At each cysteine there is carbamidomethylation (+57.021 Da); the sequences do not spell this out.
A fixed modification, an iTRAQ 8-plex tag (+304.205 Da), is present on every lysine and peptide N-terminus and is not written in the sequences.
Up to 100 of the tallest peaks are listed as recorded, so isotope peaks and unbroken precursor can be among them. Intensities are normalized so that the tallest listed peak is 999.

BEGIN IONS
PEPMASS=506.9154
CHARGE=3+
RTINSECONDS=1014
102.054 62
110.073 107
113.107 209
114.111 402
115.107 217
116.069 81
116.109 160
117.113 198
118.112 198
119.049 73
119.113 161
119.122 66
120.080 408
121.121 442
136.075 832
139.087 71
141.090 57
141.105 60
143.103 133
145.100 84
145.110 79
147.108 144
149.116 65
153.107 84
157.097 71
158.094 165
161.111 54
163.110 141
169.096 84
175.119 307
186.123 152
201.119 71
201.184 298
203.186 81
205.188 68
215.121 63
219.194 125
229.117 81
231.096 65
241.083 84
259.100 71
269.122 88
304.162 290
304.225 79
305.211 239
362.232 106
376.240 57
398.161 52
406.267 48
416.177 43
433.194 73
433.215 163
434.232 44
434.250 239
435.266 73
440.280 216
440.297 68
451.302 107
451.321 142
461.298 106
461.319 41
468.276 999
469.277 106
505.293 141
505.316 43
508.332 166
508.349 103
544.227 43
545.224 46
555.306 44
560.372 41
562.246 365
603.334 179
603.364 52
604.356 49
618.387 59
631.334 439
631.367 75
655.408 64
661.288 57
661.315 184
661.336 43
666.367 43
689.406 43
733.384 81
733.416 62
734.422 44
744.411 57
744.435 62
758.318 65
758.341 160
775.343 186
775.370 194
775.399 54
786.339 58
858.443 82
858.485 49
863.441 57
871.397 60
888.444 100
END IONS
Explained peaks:
ion	m/z
y1 +R	175.119
y2 +E	304.162
y4 +EE	562.246
y5 +V	661.315
y7 +LN	888.444
b1 +Y	468.276
b2 +Y	631.334
y1-NH3	158.094
y3-NH3	416.177
y4-NH3	545.224
y6-NH3	758.341
a1	440.280
int. VE	229.117
E immonium	102.054
Y immonium	136.075
whole tag	305.211
reporter ion	113.107
reporter ion	114.111
reporter ion	115.107
reporter ion	116.109
reporter ion	117.113
reporter ion	118.112
reporter ion	119.113
reporter ion	119.122
reporter ion	121.121
b1 M+1	469.277
Putative IDs:
- YYLNVEEER (0.99)
PTMs: only the fixed ones | Calculated mass: 1517.7669 Da | Taxon: Arachis hypogaea

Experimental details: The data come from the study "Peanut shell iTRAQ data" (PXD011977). The sample under study is from Arachis hypogaea. Proteins were subjected to digestion with trypsin. Instrument = TripleTOF 5600.